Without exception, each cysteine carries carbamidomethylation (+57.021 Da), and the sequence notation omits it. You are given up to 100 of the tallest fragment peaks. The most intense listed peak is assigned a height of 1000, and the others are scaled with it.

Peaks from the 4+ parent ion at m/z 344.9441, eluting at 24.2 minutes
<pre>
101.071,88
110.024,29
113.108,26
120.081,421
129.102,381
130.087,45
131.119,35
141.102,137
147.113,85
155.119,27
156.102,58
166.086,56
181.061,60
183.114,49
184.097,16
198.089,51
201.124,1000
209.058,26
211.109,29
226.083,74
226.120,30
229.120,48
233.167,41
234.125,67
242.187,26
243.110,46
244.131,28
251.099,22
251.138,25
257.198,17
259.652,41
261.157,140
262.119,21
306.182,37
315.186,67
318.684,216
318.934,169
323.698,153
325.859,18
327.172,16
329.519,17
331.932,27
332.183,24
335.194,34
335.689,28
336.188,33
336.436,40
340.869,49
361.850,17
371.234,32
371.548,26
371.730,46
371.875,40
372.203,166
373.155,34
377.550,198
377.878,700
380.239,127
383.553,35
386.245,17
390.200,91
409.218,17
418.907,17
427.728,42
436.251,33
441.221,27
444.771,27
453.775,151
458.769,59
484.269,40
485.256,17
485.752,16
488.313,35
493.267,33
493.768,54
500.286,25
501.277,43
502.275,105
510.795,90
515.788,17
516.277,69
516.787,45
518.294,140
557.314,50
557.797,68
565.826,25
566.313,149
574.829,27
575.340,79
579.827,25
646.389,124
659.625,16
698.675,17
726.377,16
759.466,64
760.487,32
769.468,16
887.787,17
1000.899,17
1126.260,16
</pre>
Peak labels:
147.113  y1 +K
261.157  y2 +N
390.200  y3 +E
518.294  y4 +K
259.652  y4^2
646.389  y5 +K
323.698  y5^2
759.466  y6 +L
380.239  y6^2
453.775  y7^2 +F
510.795  y8^2 +N
340.869  y8^3
574.829  y9^2 +Q
383.553  y9^3
229.120  b2 +DL
129.102  y1-H2O
130.087  y1-NH3
244.131  y2-NH3
500.286  y4-H2O
251.138  y4-NH3^2
315.186  y5-NH3^2
371.234  y6-H2O^2
371.730  y6-NH3^2
444.771  y7-H2O^2
502.275  y8-NH3^2
565.826  y9-H2O^2
566.313  y9-NH3^2
211.109  b2-H2O
201.124  a2
234.125  internal NF-CO
242.187  internal LK
243.110  internal QN
257.198  internal KK
262.119  internal NF
101.071  immonium Q
120.081  immonium F
Top hit: DLQNFLKKENK (0.99)
Molecular formula: C61H101N17O19
Monoisotopic mass: 1375.7460 Da
Mass error: +1.0 ppm
Bonds covered: 9 of 10
Organism: Homo sapiens
Observed mass: 1375.747 Da
Order not shown by the fragments: D1-L2

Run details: The sample was sourced from Homo sapiens. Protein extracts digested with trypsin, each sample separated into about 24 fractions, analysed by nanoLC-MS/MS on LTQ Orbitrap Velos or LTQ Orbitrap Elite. For digestion, trypsin was used. Fragmentation was carried out by HCD.